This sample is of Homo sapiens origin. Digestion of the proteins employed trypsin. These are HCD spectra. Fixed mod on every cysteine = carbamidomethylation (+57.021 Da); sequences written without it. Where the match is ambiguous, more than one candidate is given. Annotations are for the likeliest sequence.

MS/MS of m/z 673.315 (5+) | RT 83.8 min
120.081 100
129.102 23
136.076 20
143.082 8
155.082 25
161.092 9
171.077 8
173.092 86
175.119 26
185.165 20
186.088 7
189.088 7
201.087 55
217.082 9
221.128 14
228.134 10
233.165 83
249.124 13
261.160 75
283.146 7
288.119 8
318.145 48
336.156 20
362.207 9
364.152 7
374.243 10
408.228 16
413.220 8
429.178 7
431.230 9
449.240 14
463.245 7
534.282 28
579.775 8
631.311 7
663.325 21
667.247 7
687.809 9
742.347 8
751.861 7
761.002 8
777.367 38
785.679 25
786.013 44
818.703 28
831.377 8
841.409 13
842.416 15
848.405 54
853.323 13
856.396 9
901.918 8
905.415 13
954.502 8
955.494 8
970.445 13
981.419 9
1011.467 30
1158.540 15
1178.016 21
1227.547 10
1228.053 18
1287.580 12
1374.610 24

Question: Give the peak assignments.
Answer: 120.08 (immonium F); 173.09 (a2); 233.17 (internal FL-28); 261.16 (internal FL); 201.09 (b2); 848.41 (y7); 318.15 (internal STF-18); 786.01 (y19(3+) isotope); 777.37 (y6); 1011.47 (y8); 534.28 (y4); 818.70 (y20(3+)); 175.12 (y1); 785.68 (y19(3+)); 1374.61 (y11); 663.33 (y5); 1178.02 (y19(2+)); 136.08 (immonium Y); 336.16 (internal STF); 1228.05 (y20(2+) isotope); 408.23 (internal FLF); 1158.54 (y9); 221.13 (internal TF-28); 449.24 (internal STFL); 970.45 (y15(2+)); 249.12 (internal TF); 905.42 (y22(3+)); 1287.58 (y10); 1227.55 (y20(2+)); 374.24 (internal LFL); 687.81 (y11(2+)); 217.08 (internal ES); 161.09 (internal ST-28); 362.21 (internal TFL); 856.40 (y21(3+)); 171.08 (internal ST-18); 831.38 (y7-17); 901.92 (y14(2+)); 288.12 (b3); 579.78 (y9(2+)); 631.31 (b6-18); 189.09 (internal ST); 186.09 (internal GQ); 463.25 (y3); 751.86 (y12(2+)); 364.15 (internal SEF)

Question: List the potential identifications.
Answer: AESTFLFLVGQDDHNWKSEFYANEACKR (confidence 99%)

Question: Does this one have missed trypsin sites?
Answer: 2 (after K17 and K27).